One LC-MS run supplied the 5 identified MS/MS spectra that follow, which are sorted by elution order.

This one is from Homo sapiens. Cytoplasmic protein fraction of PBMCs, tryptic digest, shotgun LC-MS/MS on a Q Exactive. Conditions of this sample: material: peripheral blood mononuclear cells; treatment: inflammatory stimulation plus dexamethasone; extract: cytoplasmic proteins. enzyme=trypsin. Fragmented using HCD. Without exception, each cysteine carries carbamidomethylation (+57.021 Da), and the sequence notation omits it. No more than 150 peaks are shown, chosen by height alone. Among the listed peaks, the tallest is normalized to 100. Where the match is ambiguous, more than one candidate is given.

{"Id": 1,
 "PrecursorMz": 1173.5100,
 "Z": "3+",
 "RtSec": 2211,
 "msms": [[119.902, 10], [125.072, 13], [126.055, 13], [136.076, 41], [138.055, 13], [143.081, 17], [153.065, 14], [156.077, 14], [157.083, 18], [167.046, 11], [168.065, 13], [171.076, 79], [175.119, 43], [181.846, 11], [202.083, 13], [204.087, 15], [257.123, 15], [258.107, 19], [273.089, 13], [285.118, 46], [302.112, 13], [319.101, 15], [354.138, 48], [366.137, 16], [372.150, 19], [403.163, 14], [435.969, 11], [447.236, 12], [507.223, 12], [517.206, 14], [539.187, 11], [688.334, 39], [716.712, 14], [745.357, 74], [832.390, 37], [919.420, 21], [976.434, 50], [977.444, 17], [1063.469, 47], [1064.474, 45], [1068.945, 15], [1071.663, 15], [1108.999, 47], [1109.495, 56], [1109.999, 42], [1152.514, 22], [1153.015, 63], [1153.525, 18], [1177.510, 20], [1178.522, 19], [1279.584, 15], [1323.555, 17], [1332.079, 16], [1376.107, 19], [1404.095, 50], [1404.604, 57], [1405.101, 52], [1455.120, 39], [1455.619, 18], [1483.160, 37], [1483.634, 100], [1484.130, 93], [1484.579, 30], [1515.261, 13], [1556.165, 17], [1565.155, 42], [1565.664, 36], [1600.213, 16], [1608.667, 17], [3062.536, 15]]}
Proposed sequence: GGSTSYGTGSETESPRNPSSAGSWNSGSSGPGSTGNR via the M+1 peak
Estimated probability: 85%
Chemical formula: C139H213N47O61 | Organism: Homo sapiens
Annotation: 136.076 = imm Y, 175.119 = y1, 202.083 = b3, 285.118 = b4-H2O, 372.150 = b5-H2O, 447.236 = y4, 688.334 = y7, 745.357 = y8, 832.390 = y9, 919.420 = y10, 976.434 = y11, 977.444 = y11 M+1, 1063.469 = y12, 1064.474 = y12 M+1, 1068.945 = b23-H2O^2+, 1108.999 = y23^2+, 1109.495 = y23^2+ M+1, 1109.999 = y23^2+ M+2, 1152.514 = y24^2+, 1153.015 = y24^2+ M+1, 1153.525 = y24^2+ M+2, 1177.510 = y13, 1178.522 = y13 M+1, 1323.555 = y27-NH3^2+, 1332.079 = y27^2+, 1404.095 = y29^2+, 1404.604 = y29^2+ M+1, 1405.101 = y29^2+ M+2, 1455.120 = b31-H2O^2+, 1455.619 = b31-H2O^2+ M+1, 1483.160 = y31^2+, 1483.634 = b32-H2O^2+, 1484.130 = b32-H2O^2+ M+1, 1556.165 = y32-NH3^2+

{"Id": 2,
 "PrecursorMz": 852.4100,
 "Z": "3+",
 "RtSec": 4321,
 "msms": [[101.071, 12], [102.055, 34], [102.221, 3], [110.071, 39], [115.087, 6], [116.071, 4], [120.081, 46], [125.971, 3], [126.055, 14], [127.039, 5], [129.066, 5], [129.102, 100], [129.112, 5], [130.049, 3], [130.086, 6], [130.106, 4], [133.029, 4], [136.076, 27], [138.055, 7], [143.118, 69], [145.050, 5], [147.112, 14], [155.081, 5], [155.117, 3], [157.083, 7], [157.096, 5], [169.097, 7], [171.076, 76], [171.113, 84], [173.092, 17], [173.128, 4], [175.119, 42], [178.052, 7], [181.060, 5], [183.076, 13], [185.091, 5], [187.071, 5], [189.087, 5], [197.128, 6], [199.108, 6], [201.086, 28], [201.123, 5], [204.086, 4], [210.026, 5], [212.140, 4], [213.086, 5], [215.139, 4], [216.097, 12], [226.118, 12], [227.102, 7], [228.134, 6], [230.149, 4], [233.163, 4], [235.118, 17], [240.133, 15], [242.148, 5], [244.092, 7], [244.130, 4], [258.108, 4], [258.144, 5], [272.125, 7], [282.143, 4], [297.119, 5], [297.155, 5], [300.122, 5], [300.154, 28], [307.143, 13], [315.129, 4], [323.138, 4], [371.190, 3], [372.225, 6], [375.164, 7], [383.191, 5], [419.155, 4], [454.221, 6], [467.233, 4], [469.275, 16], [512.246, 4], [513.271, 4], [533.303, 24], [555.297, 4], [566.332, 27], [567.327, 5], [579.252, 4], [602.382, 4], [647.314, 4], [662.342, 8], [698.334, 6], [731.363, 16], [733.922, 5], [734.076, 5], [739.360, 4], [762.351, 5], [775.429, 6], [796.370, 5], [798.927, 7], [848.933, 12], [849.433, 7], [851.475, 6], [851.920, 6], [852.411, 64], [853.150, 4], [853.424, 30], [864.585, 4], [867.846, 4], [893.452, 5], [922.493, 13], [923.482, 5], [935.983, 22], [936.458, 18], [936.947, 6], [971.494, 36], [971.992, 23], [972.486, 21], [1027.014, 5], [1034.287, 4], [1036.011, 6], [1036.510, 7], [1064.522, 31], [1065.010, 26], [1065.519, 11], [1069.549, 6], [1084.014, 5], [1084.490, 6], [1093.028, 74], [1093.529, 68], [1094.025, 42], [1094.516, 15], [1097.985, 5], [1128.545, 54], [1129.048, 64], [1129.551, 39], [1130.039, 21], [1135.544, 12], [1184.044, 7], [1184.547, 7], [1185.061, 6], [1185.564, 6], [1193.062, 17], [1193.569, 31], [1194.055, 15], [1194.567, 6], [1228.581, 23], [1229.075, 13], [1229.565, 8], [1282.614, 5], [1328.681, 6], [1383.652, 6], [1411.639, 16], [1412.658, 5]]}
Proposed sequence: VAEAGGEASSPRDTSAFFLETKER
Estimated probability: 90%
Chemical formula: C109H171N31O40 | Organism: Homo sapiens
Annotation: 101.071 = internal AG-CO, 102.055 = imm E, 120.081 = imm F, 129.066 = internal AG, 129.112 = imm R, 143.118 = a2, 157.096 = internal SP-CO, 171.076 = internal TS-H2O, 171.113 = b2, 173.092 = internal AE-CO, 175.119 = y1, 183.076 = internal AE-H2O, 185.091 = internal SP, 187.071 = internal GE, 189.087 = internal TS, 201.086 = internal AE, 212.140 = internal TK-H2O, 230.149 = internal TK, 240.133 = internal KE-H2O, 244.092 = internal GGE, 258.108 = internal EAG, 258.144 = internal KE, 272.125 = internal AEA, 282.143 = b3-H2O, 300.154 = b3, 315.129 = internal EAGG, 371.190 = b4, 467.233 = b6-H2O, 533.303 = y4, 662.342 = y5, 775.429 = y6, 848.933 = y14^2+, 849.433 = y14^2+ M+1, 852.411 = prec^3+, 922.493 = y7, 935.983 = y16^2+, 971.494 = y17^2+, 971.992 = y17^2+ M+1, 972.486 = y17^2+ M+2, 1027.014 = y18-H2O^2+, 1036.011 = y18^2+, 1036.510 = y18^2+ M+1, 1064.522 = y19^2+, 1069.549 = y8, 1084.014 = y20-H2O^2+, 1093.028 = y20^2+, 1093.529 = y20^2+ M+1, 1094.025 = y20^2+ M+2, 1128.545 = y21^2+, 1129.048 = y21^2+ M+1, 1129.551 = y21^2+ M+2, 1184.044 = y22-H2O^2+, 1184.547 = y22-H2O^2+ M+1, 1193.062 = y22^2+, 1193.569 = y22^2+ M+1, 1228.581 = y23^2+, 1229.075 = y23^2+ M+1, 1328.681 = y11

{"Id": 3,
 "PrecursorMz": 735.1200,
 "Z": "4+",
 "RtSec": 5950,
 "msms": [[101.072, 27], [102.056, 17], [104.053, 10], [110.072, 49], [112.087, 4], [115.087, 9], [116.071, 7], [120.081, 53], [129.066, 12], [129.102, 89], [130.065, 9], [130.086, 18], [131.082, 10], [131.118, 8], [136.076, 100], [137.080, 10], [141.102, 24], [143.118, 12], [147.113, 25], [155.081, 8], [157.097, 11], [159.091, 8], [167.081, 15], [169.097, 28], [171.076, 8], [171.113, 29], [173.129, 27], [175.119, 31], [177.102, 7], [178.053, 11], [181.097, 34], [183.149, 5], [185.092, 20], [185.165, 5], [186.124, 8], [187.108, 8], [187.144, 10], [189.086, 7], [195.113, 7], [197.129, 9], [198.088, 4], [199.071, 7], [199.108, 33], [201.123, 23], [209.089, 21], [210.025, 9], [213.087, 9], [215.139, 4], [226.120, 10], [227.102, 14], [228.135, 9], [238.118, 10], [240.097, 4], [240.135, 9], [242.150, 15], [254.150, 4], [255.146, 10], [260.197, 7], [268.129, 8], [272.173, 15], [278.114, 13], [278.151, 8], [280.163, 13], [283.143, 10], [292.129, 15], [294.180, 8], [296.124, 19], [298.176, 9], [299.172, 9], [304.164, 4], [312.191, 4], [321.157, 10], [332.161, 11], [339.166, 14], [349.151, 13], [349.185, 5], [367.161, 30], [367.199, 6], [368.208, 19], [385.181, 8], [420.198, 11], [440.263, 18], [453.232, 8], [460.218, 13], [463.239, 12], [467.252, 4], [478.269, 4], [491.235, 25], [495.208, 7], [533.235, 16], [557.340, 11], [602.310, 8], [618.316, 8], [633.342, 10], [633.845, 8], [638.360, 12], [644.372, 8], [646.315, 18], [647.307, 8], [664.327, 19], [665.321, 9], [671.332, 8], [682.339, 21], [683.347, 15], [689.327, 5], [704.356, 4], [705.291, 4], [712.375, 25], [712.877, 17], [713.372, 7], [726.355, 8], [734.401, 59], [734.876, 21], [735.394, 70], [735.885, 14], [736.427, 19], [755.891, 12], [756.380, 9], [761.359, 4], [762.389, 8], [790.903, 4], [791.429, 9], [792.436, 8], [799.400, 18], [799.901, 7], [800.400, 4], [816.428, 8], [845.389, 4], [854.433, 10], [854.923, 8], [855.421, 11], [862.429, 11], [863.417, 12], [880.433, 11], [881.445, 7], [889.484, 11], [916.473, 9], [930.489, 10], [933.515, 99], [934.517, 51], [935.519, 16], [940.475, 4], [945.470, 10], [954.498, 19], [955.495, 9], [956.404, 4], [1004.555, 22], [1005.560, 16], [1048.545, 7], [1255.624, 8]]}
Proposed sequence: EPSAPSIPTPAYQSSPAGGHAPTPPTPAPR via the M+1 peak
Estimated probability: 90%
Chemical formula: C130H198N36O42 | Organism: Homo sapiens
Annotation: 101.072 = imm Q, 102.056 = a1, 110.072 = imm H, 112.087 = imm R-NH3, 136.076 = imm Y, 137.080 = imm Y M+1, 175.119 = y1, 199.108 = a2, 209.089 = b2-H2O, 226.120 = internal PAG, 227.102 = b2, 255.146 = y2-NH3, 272.173 = y2, 280.163 = internal PSI-H2O, 294.180 = internal IPT-H2O, 296.124 = b3-H2O, 298.176 = internal PSI, 312.191 = internal IPT, 332.161 = internal PAY, 367.161 = b4-H2O, 367.199 = internal PTPA, 368.208 = y7^2+, 420.198 = internal PAGGH, 440.263 = y4, 460.218 = internal PAYQ, 491.235 = internal PAGGHA, 638.360 = y6, 664.327 = b7-H2O, 682.339 = b7, 683.347 = b7 M+1, 712.375 = y15^2+, 712.877 = y15^2+ M+1, 713.372 = y15^2+ M+2, 755.891 = y16^2+, 790.903 = y17-NH3^2+, 799.400 = y17^2+, 799.901 = y17^2+ M+1, 800.400 = y17^2+ M+2, 854.433 = y18-H2O^2+, 854.923 = y18-NH3^2+, 855.421 = y18-NH3^2+ M+1, 862.429 = b9-H2O, 880.433 = b9, 916.473 = y9-NH3, 933.515 = y9, 934.517 = y9 M+1, 935.519 = y9 M+2, 1004.555 = y10, 1005.560 = y10 M+1, 1048.545 = b11

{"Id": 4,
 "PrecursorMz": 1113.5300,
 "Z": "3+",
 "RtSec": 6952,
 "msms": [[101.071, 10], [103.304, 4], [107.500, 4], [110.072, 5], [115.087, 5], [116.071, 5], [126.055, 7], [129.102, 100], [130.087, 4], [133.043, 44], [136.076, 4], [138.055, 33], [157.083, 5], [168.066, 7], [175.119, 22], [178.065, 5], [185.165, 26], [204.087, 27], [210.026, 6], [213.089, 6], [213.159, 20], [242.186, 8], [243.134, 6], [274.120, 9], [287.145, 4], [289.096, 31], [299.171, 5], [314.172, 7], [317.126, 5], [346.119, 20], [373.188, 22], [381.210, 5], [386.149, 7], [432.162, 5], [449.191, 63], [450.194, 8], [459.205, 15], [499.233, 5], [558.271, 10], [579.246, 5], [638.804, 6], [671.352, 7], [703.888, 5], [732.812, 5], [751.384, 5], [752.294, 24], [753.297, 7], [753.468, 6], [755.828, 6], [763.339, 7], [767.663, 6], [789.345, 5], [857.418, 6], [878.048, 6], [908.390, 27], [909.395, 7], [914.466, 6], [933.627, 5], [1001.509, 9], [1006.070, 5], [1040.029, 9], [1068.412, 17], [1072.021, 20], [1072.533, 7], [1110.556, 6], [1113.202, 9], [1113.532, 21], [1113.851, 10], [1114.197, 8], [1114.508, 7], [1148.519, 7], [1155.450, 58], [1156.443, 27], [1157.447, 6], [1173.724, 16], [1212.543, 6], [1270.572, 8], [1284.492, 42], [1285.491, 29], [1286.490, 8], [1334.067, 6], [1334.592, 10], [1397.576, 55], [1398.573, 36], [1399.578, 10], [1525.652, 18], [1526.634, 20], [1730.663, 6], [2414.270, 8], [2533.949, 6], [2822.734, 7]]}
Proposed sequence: VLCQGLKDSPCQLEALKLESCGVTSDNCR via the M+1 peak
Estimated probability: 90%
Chemical formula: C135H229N41O49S4 | Organism: Homo sapiens
Annotation: 101.071 = imm Q, 133.043 = imm C(cam), 175.119 = y1, 185.165 = a2, 213.159 = b2, 242.186 = internal LK, 243.134 = internal LE, 274.120 = internal LC, 289.096 = internal CQ, 299.171 = internal QGL, 314.172 = internal LEA, 317.126 = y5-H2O^2+, 346.119 = internal CQG, 373.188 = b3, 386.149 = internal PCQ, 432.162 = y3-NH3, 449.191 = y3, 450.194 = y3 M+1, 499.233 = internal PCQL, 558.271 = b5, 671.352 = b6, 752.294 = y6, 753.297 = y6 M+1, 763.339 = y13^2+, 908.390 = y8, 909.395 = y8 M+1, 914.466 = b8, 1001.509 = b9, 1068.412 = y9, 1155.450 = y10, 1212.543 = y21^2+, 1284.492 = y11, 1285.491 = y11 M+1, 1286.490 = y11 M+2, 1397.576 = y12, 1398.573 = y12 M+1, 1399.578 = y12 M+2, 1525.652 = y13

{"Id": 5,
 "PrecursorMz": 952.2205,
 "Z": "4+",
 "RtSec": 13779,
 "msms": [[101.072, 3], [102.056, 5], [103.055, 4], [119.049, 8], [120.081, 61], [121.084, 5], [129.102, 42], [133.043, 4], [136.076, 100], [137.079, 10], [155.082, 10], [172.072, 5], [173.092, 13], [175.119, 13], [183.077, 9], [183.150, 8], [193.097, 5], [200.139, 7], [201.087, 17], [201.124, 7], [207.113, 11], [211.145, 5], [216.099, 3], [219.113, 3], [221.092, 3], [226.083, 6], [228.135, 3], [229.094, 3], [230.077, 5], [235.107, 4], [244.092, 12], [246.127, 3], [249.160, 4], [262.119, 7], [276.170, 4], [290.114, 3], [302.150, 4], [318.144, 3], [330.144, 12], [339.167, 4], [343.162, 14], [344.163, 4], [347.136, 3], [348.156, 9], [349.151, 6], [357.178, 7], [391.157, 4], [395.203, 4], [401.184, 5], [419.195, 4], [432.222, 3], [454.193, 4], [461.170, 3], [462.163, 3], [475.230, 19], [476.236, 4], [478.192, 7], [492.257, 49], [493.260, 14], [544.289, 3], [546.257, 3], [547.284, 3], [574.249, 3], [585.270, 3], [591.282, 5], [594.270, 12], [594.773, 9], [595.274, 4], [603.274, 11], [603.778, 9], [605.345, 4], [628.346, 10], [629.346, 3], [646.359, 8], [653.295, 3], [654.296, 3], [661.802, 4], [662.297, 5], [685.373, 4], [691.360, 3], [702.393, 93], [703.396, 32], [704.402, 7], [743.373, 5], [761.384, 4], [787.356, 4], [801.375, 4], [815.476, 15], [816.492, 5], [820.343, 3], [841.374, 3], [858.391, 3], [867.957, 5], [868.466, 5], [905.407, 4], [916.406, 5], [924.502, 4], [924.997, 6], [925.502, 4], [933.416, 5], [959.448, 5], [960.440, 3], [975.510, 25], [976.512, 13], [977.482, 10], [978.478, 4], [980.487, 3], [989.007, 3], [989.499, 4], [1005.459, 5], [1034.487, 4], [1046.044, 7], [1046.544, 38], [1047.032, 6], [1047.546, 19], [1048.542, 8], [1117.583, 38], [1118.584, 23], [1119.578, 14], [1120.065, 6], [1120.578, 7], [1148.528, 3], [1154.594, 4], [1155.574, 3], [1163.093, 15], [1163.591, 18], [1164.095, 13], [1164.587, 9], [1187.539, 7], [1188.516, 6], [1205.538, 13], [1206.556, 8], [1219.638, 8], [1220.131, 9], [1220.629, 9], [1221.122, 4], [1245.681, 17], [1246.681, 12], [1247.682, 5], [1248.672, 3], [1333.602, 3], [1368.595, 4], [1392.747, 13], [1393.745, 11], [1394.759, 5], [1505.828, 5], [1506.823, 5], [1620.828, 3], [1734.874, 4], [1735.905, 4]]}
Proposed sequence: EAFAKVDTDGNGYISFNELNDLFKAACLPLPGYR
Estimated probability: 99%
Chemical formula: C172H257N43O53S | Organism: Homo sapiens
Annotation: 102.056 = a1, 120.081 = imm F, 121.084 = imm F M+1, 133.043 = imm C(cam), 136.076 = imm Y, 137.079 = imm Y M+1, 155.082 = internal PG, 172.072 = internal GN, 173.092 = a2, 175.119 = y1, 183.077 = b2-H2O, 183.150 = internal LP-CO, 193.097 = internal GY-CO, 200.139 = internal AK, 201.087 = b2, 201.124 = internal IS, 207.113 = internal SF-CO, 211.145 = internal LP, 216.099 = internal NE-CO, 219.113 = internal AF, 221.092 = internal GY, 226.083 = internal NE-H2O, 228.135 = internal LN, 229.094 = internal GNG, 230.077 = internal ND, 235.107 = internal SF, 244.092 = internal NE, 262.119 = internal FN, 276.170 = internal FK, 318.144 = internal PGY, 330.144 = b3-H2O, 339.167 = internal NEL-H2O, 343.162 = internal LND, 344.163 = internal LND M+1, 348.156 = b3, 349.151 = internal SFN, 357.178 = internal NEL, 395.203 = y3, 401.184 = b4-H2O, 419.195 = b4, 475.230 = y4-NH3, 476.236 = y4-NH3 M+1, 478.192 = internal SFNE, 492.257 = y4, 493.260 = y4 M+1, 547.284 = b5, 594.270 = b12-H2O^2+, 594.773 = b12-H2O^2+ M+1, 595.274 = b12-H2O^2+ M+2, 603.274 = b12^2+, 603.778 = b12^2+ M+1, 605.345 = y5, 628.346 = b6-H2O, 629.346 = b6-H2O M+1, 646.359 = b6, 685.373 = y6-NH3, 702.393 = y6, 703.396 = y6 M+1, 704.402 = y6 M+2, 743.373 = b7-H2O, 761.384 = b7, 815.476 = y7, 858.391 = b16^2+, 867.957 = y15^2+, 868.466 = y15^2+ M+1, 924.502 = y16^2+, 924.997 = y16^2+ M+1, 925.502 = y16^2+ M+2, 959.448 = b9-H2O, 975.510 = y8, 976.512 = y8 M+1, 980.487 = y17-NH3^2+, 989.007 = y17^2+, 989.499 = y17^2+ M+1, 1034.487 = b10, 1046.044 = y18^2+, 1046.544 = y9, 1047.546 = y9 M+1, 1048.542 = y9 M+2, 1117.583 = y10, 1118.584 = y10 M+1, 1119.578 = y10 M+2, 1120.578 = y10 M+3, 1148.528 = b11, 1154.594 = y20-NH3^2+, 1163.093 = y20^2+, 1163.591 = y20^2+ M+1, 1164.095 = y20^2+ M+2, 1164.587 = y20^2+ M+3, 1187.539 = b12-H2O, 1188.516 = b12-NH3, 1205.538 = b12, 1219.638 = y21^2+, 1220.131 = y21^2+ M+1, 1220.629 = y21^2+ M+2, 1221.122 = y21^2+ M+3, 1245.681 = y11, 1246.681 = y11 M+1, 1247.682 = y11 M+2, 1368.595 = b13, 1392.747 = y12, 1393.745 = y12 M+1, 1394.759 = y12 M+2, 1505.828 = y13, 1506.823 = y13 M+1, 1620.828 = y14, 1734.874 = y15